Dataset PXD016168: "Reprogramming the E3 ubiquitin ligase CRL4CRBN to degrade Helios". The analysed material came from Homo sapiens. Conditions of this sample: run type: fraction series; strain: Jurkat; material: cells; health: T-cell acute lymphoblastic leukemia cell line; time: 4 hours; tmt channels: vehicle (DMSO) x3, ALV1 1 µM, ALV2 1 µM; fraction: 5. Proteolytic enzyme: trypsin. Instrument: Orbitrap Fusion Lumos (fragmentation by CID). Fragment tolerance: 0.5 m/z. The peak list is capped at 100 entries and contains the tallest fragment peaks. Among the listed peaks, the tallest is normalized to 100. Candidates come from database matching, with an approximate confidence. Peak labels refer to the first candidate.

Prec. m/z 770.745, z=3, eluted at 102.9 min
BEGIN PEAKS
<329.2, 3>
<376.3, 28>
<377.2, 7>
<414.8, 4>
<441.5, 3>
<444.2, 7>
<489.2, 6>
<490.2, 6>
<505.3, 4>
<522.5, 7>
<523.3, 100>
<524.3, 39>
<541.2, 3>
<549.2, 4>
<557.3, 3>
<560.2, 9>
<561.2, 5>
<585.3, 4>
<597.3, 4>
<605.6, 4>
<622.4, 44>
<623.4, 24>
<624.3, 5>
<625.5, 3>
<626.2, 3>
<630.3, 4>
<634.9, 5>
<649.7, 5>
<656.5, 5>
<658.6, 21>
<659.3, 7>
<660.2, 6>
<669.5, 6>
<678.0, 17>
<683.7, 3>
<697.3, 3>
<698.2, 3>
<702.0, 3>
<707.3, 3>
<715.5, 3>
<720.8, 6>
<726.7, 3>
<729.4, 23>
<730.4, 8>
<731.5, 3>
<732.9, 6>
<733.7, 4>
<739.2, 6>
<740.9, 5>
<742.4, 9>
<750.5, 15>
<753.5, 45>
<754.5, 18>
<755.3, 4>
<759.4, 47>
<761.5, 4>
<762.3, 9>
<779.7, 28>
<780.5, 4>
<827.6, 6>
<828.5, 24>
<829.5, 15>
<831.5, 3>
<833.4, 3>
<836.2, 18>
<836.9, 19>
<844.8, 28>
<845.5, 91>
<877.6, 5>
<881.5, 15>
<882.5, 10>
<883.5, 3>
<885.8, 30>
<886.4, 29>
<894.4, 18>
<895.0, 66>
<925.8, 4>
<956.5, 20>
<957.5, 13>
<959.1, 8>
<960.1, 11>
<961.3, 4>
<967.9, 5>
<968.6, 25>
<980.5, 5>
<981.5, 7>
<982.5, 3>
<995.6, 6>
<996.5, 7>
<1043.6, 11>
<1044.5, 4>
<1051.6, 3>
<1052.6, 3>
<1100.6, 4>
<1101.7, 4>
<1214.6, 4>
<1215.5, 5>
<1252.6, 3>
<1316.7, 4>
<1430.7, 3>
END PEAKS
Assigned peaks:
523.3,y2
753.5,y4
622.4,y3
524.3,y2 13C
779.7,b13(2+)
376.3,y1
844.8,b14(2+)
828.5,b6
729.4,b5
658.6,b11(2+)
956.5,b7
754.5,y4 13C
894.4,b15(2+)
678.0,y10(2+)
881.5,y5
829.5,b6 13C
957.5,b7 13C
1043.6,b8
882.5,y5 13C
959.1,b16-H2O(2+)
730.4,b5 13C
444.2,b2
995.6,y6
1214.6,b10
1100.6,b9
630.3,b4
505.3,y2-H2O
1044.5,b8 13C
329.2,b1
First choice: [TMT6plex]-VN[Deamidated]GEVVQSGNTNQMVFK[TMT6plex] [98%]
Formula: C94[13C]8H166N24[15N]2O32S
Taxon: Homo sapiens
Order not fixed by the main ion series: G3-E4